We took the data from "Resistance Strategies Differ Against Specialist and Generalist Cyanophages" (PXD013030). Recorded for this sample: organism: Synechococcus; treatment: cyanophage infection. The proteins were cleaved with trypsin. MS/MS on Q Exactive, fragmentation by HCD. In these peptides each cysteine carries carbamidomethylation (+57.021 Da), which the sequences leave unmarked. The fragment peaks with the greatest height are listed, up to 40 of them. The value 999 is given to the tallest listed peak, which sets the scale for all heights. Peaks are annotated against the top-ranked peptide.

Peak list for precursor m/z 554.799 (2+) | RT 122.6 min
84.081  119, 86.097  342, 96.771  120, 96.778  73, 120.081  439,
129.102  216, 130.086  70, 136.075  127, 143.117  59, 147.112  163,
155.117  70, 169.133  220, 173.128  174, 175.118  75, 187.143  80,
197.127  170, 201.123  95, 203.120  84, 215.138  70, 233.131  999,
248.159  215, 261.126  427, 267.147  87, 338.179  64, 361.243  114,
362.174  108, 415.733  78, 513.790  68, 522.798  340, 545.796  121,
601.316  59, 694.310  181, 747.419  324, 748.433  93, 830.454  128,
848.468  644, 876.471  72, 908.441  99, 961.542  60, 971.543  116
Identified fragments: {"84.081": "imm. K-NH3", "86.097": "imm. L/I", "129.102": "y1-H2O", "130.086": "y1-NH3", "147.112": "y1", "187.143": "LT-CO internal", "197.127": "b2-CH4SO", "215.138": "LT internal", "233.131": "a2", "248.159": "y2", "261.126": "b2", "361.243": "y3", "362.174": "b3", "415.733": "y8-H2O 2+", "522.798": "parent-CH4SO 2+", "545.796": "parent-H2O 2+", "747.419": "y7", "830.454": "y8-H2O", "848.468": "y8"}
Matches:
- M[Oxidation]LTGTDLLTK, 0.99
Modifications: oxidation on M1
Formula: C47H85N11O17S
Calculated mass: 1107.5846 Da
Intensity explained: 66%
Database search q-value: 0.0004
Neutral mass: 1107.583 Da